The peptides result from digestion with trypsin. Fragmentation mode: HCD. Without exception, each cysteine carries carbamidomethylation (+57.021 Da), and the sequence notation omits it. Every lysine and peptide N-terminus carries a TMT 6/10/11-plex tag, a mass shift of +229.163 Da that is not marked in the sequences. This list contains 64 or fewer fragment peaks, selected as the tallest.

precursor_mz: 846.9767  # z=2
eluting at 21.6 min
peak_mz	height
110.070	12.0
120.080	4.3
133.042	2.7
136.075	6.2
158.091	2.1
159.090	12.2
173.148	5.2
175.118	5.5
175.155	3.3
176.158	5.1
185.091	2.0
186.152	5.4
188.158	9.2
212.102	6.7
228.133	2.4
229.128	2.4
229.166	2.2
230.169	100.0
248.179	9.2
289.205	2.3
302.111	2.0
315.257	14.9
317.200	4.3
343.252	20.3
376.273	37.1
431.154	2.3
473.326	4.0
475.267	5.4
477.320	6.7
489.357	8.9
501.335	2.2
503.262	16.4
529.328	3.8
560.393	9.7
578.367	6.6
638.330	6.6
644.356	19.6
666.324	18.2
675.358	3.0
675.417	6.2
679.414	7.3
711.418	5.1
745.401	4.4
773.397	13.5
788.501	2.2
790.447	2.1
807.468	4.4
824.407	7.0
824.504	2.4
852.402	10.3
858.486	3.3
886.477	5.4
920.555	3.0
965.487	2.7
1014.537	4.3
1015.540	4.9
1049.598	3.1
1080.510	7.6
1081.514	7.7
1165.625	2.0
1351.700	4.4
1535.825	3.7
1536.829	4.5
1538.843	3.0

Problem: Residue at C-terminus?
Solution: K (lysine).

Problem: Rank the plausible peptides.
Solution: LWDELQTTTK - 99%

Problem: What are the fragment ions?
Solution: 376.273 y1, 477.320 y2, 578.367 y3, 679.414 y4, 807.468 y5, 920.555 y6, 1049.598 y7, 343.252 b1, 529.328 b2, 644.356 b3, 773.397 b4, 886.477 b5, 1014.537 b6, 790.447 y5-NH3, 315.257 a1, 501.335 a2, 745.401 a4, 858.486 a5, 431.154 internal-WDE, 159.090 Imm-W, 230.169 cleaved tag, 1015.540 b6 isotope

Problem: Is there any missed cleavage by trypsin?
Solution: Zero.

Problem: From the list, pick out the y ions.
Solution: y1, y2, y3, y4, y5, y6 and y7.

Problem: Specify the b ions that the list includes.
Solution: b1, b2, b3, b4, b5 and b6.